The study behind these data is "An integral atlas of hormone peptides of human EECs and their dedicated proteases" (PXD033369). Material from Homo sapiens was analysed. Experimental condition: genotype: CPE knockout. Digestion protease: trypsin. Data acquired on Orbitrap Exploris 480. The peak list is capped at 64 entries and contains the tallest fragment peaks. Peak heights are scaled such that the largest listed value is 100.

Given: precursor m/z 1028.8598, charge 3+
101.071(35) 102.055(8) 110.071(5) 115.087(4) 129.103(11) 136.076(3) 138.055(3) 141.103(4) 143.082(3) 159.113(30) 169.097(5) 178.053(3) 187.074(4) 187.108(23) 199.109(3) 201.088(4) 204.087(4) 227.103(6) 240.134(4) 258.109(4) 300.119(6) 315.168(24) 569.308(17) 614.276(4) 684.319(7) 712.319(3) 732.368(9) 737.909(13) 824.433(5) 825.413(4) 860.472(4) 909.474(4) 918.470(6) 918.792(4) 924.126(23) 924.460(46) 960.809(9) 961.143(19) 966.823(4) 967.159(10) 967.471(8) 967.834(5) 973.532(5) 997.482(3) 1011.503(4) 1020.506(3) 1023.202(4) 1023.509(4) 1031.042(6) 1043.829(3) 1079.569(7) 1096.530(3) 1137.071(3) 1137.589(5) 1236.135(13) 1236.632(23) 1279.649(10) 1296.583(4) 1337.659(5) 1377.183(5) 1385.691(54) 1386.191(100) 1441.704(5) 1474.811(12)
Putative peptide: SVQPDSPTDVNQENVPSFGILKYPPRAE (fairly high, 90%)
Modifications: none
Calculated mass: 3083.5200 Da
Error: +12.2 ppm
Matched intensity: 70%
Cleavages seen: 9 of 27
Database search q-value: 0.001
Source protein: Tachykinin-3 (TAC3, Q9UHF0)
Residues: 94-121
Neutral mass: 3083.558 Da
Order not fixed by the main ion series: S1-V2, P4-D5, P7-D9, V10-V15, P16-L21, P24-E28
Labelled peaks: imm. Q (101.071) | imm. E (102.055) | imm. Y (136.076) | a2 (159.113) | b2-H2O (169.097) | b2 (187.108) | y2-H2O (201.088) | PDS internal (300.119) | b3 (315.168) | y5 (569.308) | b6 (614.276) | y6 (732.368) | y13^2 (737.909) | y7 (860.472) | y25^3 (924.126) | y25^3 13C (924.460) | y19^2 (1079.569) | y22^2 (1236.135) | y22^2 13C (1236.632) | y23^2 (1279.649) | y25-NH3^2 (1377.183) | y25^2 (1385.691) | y25^2 13C (1386.191) | y13 (1474.811)